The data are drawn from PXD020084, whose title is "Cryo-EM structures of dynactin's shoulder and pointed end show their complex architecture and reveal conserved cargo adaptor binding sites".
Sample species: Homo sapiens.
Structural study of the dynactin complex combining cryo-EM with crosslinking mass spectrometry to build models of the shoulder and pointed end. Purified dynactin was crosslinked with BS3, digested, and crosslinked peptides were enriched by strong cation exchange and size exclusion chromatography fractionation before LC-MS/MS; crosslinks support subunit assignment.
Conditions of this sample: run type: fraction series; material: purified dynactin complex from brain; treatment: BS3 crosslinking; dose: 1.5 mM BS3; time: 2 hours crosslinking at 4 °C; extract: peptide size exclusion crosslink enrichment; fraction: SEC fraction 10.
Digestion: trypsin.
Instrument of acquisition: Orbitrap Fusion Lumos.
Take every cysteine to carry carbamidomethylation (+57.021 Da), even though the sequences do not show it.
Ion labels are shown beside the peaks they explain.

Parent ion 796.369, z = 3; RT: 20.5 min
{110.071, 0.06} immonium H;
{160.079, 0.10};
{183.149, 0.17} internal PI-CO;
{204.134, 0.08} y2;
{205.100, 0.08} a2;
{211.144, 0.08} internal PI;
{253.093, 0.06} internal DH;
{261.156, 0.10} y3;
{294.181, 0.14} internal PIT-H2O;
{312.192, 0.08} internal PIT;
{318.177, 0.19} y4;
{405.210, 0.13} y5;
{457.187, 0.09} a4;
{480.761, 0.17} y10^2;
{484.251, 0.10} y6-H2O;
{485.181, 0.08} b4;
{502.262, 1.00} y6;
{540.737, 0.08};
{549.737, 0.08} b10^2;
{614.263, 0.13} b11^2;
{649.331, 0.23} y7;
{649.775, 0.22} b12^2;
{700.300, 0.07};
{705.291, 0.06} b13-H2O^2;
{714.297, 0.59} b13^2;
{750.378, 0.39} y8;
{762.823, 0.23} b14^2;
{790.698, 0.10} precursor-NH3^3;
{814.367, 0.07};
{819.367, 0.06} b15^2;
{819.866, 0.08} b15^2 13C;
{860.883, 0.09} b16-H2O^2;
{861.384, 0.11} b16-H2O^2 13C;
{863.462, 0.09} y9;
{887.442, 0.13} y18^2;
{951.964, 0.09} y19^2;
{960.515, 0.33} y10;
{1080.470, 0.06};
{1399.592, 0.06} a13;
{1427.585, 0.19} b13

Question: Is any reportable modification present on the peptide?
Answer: No, none.

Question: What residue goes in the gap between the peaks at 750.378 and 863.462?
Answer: They sit 113.084 apart, and that matches leucine or isoleucine (L/I) (residue mass 113.084).

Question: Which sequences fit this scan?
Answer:
1) MTDHEGARAEEAEPITFPSGGGK - 99%

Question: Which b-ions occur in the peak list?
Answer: b4, b10, b11, b12, b13, b14 and b15.

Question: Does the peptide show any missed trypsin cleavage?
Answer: The chain stayed uncut after R8, which makes 1.